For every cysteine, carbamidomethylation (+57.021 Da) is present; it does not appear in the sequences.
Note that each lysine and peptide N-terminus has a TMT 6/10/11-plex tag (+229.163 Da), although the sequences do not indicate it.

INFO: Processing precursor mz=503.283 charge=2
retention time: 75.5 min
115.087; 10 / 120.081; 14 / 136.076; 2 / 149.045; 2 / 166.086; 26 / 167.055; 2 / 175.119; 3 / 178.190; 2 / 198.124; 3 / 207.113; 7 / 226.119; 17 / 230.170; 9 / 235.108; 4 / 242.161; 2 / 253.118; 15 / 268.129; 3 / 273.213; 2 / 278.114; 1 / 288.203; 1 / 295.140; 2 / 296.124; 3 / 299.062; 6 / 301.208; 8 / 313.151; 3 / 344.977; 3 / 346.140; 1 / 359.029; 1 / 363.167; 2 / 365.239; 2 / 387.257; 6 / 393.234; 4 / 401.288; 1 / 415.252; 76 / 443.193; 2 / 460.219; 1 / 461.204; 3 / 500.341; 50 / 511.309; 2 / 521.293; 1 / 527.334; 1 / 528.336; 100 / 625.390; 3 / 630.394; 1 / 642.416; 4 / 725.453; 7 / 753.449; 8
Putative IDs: {"ANLPQSF": 0.99}
Modified residues: only the fixed ones
Molecular formula: C43[13C]4H73N10[15N]O13
Theoretical neutral mass: 1004.5494 Da
Explained intensity: 85%
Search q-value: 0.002
Observed mass: 1004.551 Da
Termini: one end was not made by the enzyme
What each peak is:
m/z 120.081: immonium F
m/z 166.086: y1
m/z 198.124: int PQ-CO
m/z 226.119: int PQ
m/z 230.170: tag ion
m/z 235.108: y2-H2O
m/z 253.118: y2
m/z 273.213: a1
m/z 295.140: int PQS-H2O
m/z 301.208: b1
m/z 313.151: int PQS
m/z 363.167: y3-H2O
m/z 387.257: a2
m/z 415.252: b2
m/z 460.219: y4-H2O
m/z 461.204: y4-NH3
m/z 500.341: a3
m/z 511.309: b3-NH3
m/z 528.336: b3
m/z 625.390: b4
m/z 725.453: a5
m/z 753.449: b5

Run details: The sample derives from Homo sapiens. Proteins were digested with trypsin. These are HCD spectra acquired on Q Exactive.